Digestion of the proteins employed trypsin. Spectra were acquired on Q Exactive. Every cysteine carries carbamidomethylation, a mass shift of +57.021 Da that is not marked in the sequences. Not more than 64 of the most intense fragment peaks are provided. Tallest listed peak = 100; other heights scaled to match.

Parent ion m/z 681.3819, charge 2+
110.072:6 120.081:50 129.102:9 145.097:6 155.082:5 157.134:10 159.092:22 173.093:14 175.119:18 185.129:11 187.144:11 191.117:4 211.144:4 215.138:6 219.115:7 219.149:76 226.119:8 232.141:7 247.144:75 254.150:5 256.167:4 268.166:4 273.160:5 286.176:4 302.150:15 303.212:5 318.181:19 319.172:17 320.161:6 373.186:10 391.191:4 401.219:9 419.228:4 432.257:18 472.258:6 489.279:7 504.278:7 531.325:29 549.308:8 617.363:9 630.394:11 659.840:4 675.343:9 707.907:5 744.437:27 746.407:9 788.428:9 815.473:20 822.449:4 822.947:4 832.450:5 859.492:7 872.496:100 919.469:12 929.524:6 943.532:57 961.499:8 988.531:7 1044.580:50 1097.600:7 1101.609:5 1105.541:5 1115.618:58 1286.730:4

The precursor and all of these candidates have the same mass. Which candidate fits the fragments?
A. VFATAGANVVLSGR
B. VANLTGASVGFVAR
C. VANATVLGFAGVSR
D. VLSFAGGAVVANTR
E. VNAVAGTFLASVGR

(A)
Count of matched b and y ions: 15 for A, 2 for B, 2 for C, 1 for D and 3 for E.

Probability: 99%
Annotation:
ion	m/z
y9	872.496
a2	219.149
b2	247.144
y12	1115.618
y10	943.532
F immonium	120.081
y11	1044.580
y5	531.325
y7	744.437
y8	815.473
b3	318.181
y4	432.257
y1	175.119
y3	319.172
y3-17	302.150
internal AT	173.093
y6	630.394
b4-18	401.219
y12-18^2	549.308
y12-18	1097.600
y2	232.141
internal FA	219.115
internal AT-28	145.097
internal FAT	320.161
b5-18	472.258
internal AT-18	155.082
b4	419.228
internal FA-28	191.117
Probably co-isolated: LATLNDKGKLEIELTVER, charge 3, m/z 681.39; its peaks: b2 185.129, b3 286.176, y4 504.278, y5 617.363, y6 746.407, y7 859.492, y8 988.531, y9 1101.609, y11 1286.730